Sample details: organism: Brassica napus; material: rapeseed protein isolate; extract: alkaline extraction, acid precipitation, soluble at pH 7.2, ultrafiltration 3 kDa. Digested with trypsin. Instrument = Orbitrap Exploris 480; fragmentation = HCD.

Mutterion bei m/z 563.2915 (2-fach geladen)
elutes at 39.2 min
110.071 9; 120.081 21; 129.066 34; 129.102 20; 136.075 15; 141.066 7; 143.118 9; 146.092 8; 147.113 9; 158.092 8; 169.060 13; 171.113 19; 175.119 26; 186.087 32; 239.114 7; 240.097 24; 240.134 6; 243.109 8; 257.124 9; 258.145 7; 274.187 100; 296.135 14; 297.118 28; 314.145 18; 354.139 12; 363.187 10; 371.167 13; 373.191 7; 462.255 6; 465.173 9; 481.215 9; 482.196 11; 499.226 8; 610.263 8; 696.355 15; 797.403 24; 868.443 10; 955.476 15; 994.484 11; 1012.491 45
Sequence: IGSATSFVTDK
Assignment confidence: 99%
Alternative assignments: -
Modified residues: none | Chemical formula: C49H80N12O18 | Monoisotopic mass: 1124.5714 Da | Bonds covered: 8 of 10 | Measured neutral mass: 1124.568 Da
Fragment assignments:
110.071 9 (n/a); 120.081 21 (immonium F); 129.066 34 (n/a); 129.102 20 (y1-18); 136.075 15 (n/a); 141.066 7 (n/a); 143.118 9 (a2); 146.092 8 (n/a); 147.113 9 (y1); 158.092 8 (n/a); 169.060 13 (n/a); 171.113 19 (b2); 175.119 26 (n/a); 186.087 32 (n/a); 239.114 7 (n/a); 240.097 24 (n/a); 240.134 6 (b3-18); 243.109 8 (n/a); 257.124 9 (n/a); 258.145 7 (b3); 274.187 100 (n/a); 296.135 14 (n/a); 297.118 28 (n/a); 314.145 18 (n/a); 354.139 12 (n/a); 363.187 10 (y3); 371.167 13 (n/a); 373.191 7 (n/a); 462.255 6 (y4); 465.173 9 (n/a); 481.215 9 (n/a); 482.196 11 (n/a); 499.226 8 (n/a); 610.263 8 (n/a); 696.355 15 (y6); 797.403 24 (y7); 868.443 10 (y8); 955.476 15 (y9); 994.484 11 (y10-18); 1012.491 45 (y10)